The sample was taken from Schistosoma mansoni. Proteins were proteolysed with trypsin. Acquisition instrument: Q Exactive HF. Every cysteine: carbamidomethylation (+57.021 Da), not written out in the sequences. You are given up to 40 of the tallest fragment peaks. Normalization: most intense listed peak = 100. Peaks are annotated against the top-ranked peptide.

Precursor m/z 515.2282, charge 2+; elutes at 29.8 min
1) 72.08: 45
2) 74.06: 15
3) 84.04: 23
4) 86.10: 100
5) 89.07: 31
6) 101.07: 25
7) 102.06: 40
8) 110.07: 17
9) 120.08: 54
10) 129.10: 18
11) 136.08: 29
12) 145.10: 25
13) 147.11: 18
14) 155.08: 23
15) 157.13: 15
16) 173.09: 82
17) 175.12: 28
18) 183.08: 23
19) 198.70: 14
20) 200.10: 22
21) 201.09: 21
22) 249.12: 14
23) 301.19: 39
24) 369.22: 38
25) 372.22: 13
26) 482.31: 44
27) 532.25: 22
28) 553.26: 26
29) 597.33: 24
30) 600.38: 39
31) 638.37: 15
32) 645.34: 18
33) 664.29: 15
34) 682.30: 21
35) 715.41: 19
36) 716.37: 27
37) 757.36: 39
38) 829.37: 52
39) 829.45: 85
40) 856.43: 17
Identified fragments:
  147.11 y1 +K
  553.26 y4 +ENY
  682.30 y5 +E
  829.37 y6 +F
  201.09 b2 +AE
  129.10 y1-H2O
  664.29 y5-H2O
  183.08 b2-H2O
  173.09 a2
  84.04 E-H2O immonium
  102.06 E immonium
  120.08 F immonium
  136.08 Y immonium
Candidates, best first:
- AEFEENYK | 0.99
Mods: none
Precursor error: -3.1 ppm
Intensity explained: 34%
Bonds covered: 4 of 7
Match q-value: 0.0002
Protein's organism: Schistosoma mansoni
Neutral mass: 1028.442 Da
Probable second peptide in the scan: TAVCDIPPR (2+), giving y1 175.12, y3 369.22, y4 482.31, y5 597.33, y6 757.36, y7 856.43